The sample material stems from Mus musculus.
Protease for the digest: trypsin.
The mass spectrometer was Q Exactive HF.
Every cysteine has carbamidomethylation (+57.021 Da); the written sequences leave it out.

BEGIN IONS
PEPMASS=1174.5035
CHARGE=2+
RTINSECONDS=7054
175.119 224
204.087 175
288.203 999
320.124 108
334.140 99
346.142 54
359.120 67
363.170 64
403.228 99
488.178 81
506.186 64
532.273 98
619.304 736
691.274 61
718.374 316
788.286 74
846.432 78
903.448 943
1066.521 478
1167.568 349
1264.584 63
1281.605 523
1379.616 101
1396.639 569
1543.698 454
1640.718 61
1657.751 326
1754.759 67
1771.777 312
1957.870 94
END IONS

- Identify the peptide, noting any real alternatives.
  GDFAN[+0.9840]ANNFDNTYGQVSEDLR
Estimated confidence: 95%

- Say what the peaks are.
  m/z 288.203: y2
m/z 903.448: y8
m/z 619.304: y5
m/z 1396.639: y12
m/z 1281.605: y11
m/z 1066.521: y9
m/z 1543.698: y13
m/z 1167.568: y10
m/z 1657.751: y14
m/z 718.374: y6
m/z 1771.777: y15
m/z 175.119: y1
m/z 320.124: b3
m/z 1379.616: y12-NH3
m/z 334.140: int DFA
m/z 403.228: y3
m/z 532.273: y4
m/z 1957.870: y17
m/z 488.178: b5-H2O
m/z 846.432: y7
m/z 788.286: b8-NH3
m/z 1754.759: y15-NH3
m/z 506.186: b5
m/z 1264.584: y11-NH3
m/z 1640.718: y14-NH3
m/z 691.274: b7

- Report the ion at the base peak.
  m/z 288.203 represents y2, namely the last 2 residues (LR), charge 1+.

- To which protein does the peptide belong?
  Fibrinogen alpha chain (Fga, E9PV24), residues 116 to 136.